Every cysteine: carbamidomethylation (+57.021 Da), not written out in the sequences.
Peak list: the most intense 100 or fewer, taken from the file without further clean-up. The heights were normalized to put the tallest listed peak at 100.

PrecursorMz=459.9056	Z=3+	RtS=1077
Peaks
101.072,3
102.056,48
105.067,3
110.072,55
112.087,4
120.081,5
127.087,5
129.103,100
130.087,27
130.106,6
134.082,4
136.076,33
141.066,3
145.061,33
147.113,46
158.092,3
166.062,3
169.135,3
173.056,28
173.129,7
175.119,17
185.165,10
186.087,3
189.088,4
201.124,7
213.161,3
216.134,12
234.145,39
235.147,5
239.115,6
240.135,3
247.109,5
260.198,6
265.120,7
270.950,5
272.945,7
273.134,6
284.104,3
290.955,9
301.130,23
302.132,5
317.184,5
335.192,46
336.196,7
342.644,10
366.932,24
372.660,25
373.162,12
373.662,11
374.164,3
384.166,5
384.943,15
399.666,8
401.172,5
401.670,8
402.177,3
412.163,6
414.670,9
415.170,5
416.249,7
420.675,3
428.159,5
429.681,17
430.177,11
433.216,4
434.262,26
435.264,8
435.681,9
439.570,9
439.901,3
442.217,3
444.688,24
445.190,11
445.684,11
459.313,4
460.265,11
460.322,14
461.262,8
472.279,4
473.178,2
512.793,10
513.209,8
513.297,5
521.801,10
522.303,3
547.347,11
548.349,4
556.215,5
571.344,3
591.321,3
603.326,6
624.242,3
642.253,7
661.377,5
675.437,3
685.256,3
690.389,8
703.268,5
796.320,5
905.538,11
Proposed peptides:
1. (carb)-EYHTEKLVTSK - confident, 99%
Elemental formula: C60H96N16O21
Precursor mass error: +1.0 ppm
Matched intensity: 62%
Protein: Fibrinogen alpha chain (FGA, P02671)
Organism: Homo sapiens
Measured neutral mass: 1376.695 Da
Order not fixed by the main ion series: T4-E5
Interpreted peaks: 102.056 = imm. E | 110.072 = imm. H | 129.103 = y1-18 | 130.087 = y1-17 | 130.106 = y1-18 iso1 | 136.076 = imm. Y | 145.061 = a1 | 147.113 = y1 | 173.056 = b1 | 173.129 = int(VT-28) | 185.165 = int(LV-28) | 189.088 = int(TS) | 201.124 = int(VT) | 213.161 = int(LV) | 216.134 = y2-18 | 234.145 = y2 | 235.147 = y2 iso1 | 239.115 = int(HT) | 273.134 = int(YH-28) | 301.130 = int(YH) | 302.132 = int(YH) iso1 | 317.184 = y3-18 | 335.192 = y3 | 336.196 = y3 iso1 | 384.166 = int(YHT-18) | 402.177 = int(YHT) | 416.249 = y4-18 | 434.262 = y4 | 435.264 = y4 iso1 | 472.279 = int(TEKL) | 473.178 = b3 | 512.793 = y9-18(2+) | 513.297 = y9-18(2+) iso1 | 521.801 = y9(2+) | 522.303 = y9(2+) iso1 | 547.347 = y5 | 548.349 = y5 iso1 | 556.215 = b4-18 | 603.326 = y10(2+) | 675.437 = y6 | 685.256 = b5-18 | 703.268 = b5 | 905.538 = y8

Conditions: Sampled organism(s): Homo sapiens. Recorded for this sample: material: lung tissue; clinical group: adjacent non-tumor lung; method: label-free LC-MS/MS, Q Exactive, basic reversed-phase fractionation; fraction: bRPLC fraction 03. enzyme=trypsin. Fragmentation mode: HCD.